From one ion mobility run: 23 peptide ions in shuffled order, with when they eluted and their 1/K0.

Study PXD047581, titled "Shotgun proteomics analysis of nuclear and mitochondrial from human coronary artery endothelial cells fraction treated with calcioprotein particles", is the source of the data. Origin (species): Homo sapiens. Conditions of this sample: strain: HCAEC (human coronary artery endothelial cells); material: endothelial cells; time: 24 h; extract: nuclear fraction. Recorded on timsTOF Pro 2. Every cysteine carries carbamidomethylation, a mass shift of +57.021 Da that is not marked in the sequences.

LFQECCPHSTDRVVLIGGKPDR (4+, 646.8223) RT 20.8 min; 1/K0 = 0.907
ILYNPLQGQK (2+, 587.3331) RT 25.6 min; 1/K0 = 0.905
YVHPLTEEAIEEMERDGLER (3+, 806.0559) RT 36.2 min; 1/K0 = 1.028
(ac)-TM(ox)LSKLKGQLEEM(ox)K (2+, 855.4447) RT 47.8 min; 1/K0 = 1.110
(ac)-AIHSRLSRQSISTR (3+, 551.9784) RT 14.4 min; 1/K0 = 0.849
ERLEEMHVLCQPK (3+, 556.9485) RT 16.7 min; 1/K0 = 0.853
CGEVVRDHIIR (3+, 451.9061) RT 11.1 min; 1/K0 = 0.773
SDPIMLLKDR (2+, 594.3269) RT 24.9 min; 1/K0 = 0.927
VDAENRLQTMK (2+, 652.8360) RT 10.9 min; 1/K0 = 0.957
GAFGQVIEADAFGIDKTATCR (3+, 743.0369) RT 38.7 min; 1/K0 = 0.999
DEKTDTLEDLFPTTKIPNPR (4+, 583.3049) RT 38.9 min; 1/K0 = 0.865
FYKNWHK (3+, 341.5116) RT 7.8 min; 1/K0 = 0.659
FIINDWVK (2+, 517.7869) RT 37.6 min; 1/K0 = 0.853
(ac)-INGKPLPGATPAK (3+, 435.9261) RT 6.7 min; 1/K0 = 0.776
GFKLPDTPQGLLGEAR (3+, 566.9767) RT 37.9 min; 1/K0 = 0.805
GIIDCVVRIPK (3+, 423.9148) RT 32.8 min; 1/K0 = 0.749
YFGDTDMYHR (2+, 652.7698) RT 16.2 min; 1/K0 = 0.953
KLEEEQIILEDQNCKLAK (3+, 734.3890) RT 22.3 min; 1/K0 = 0.992
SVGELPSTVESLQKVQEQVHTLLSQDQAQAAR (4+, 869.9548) RT 47.5 min; 1/K0 = 1.051
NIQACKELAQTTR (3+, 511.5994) RT 11.4 min; 1/K0 = 0.799
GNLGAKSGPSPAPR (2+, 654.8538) RT 11.6 min; 1/K0 = 1.010
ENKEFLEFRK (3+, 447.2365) RT 14.1 min; 1/K0 = 0.747
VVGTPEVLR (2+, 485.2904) RT 18.7 min; 1/K0 = 0.823